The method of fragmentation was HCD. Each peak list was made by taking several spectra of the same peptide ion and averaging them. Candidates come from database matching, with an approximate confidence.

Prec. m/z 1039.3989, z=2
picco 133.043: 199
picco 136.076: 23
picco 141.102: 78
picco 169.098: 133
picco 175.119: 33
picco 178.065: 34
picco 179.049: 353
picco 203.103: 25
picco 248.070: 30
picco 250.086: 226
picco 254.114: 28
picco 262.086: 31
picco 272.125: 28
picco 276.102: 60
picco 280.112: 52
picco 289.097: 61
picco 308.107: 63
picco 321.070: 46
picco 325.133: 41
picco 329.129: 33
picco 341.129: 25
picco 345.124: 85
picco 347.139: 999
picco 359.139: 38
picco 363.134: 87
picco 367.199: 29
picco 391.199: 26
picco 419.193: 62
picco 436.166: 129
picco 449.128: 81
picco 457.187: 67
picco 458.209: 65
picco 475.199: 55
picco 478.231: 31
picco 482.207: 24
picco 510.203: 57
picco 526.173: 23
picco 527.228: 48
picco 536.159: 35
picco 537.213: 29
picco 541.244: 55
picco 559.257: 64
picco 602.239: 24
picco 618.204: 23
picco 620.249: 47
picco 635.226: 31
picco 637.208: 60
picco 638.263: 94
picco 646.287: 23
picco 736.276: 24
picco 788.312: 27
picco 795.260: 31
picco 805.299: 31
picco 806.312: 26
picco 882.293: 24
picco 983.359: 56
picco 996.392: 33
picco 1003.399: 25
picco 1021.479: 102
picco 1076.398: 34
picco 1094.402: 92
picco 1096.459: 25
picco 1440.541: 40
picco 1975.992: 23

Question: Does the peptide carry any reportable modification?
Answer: Yes, record carbamidomethylation on C3, carbamidomethylation on C8, carbamidomethylation on C12, carbamidomethylation on C13 and carbamidomethylation on C17.

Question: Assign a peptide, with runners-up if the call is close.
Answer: TTC[Carbamidomethyl]FQPTC[Carbamidomethyl]VTSC[Carbamidomethyl]C[Carbamidomethyl]QPAC[Carbamidomethyl]
Confidence: very high, 99%
Next best: nothing close

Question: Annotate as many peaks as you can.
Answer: y3+ 347.14 | y1+ 179.05 | y2+ 250.09 | C(cam) immonium 133.04 | int PA 169.10 | int C[Carbamidomethyl]FQ 436.17 | b5+ 638.26 | b3+ 363.13 | b3-H2O+ 345.12 | int C[Carbamidomethyl]C[Carbamidomethyl]Q 449.13 | int PA-CO 141.10 | y4-H2O+ 457.19 | int PTC[Carbamidomethyl]V 458.21 | int PTC[Carbamidomethyl]VT 559.26 | int C[Carbamidomethyl]F 308.11 | int C[Carbamidomethyl]Q 289.10 | b4+ 510.20 | y4+ 475.20 | int C[Carbamidomethyl]F-CO 280.11 | b5-H2O+ 620.25 | int C[Carbamidomethyl]C[Carbamidomethyl] 321.07 | y12+ 1440.54 | int PTC[Carbamidomethyl] 359.14 | int SC[Carbamidomethyl]C[Carbamidomethyl]Q 536.16 | y3-H2O+ 329.13 | b8+ 996.39 | int TC[Carbamidomethyl] 262.09 | y6+ 795.26 | y5+ 635.23 | int SC[Carbamidomethyl] 248.07 | int TC[Carbamidomethyl]FQ 537.21 | int PTC[Carbamidomethyl]-H2O 341.13 | b2+ 203.10 | a4+ 482.21 | y7+ 882.29 | int PTC[Carbamidomethyl]VTS 646.29 | y5-NH3+ 618.20

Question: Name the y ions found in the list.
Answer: y1, y2, y3, y4, y5, y6, y7 and y12.

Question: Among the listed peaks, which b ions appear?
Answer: b2, b3, b4, b5 and b8.

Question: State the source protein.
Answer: Keratin-associated protein 9-7 (KRTAP9-7, A8MTY7), residues 152 to 168.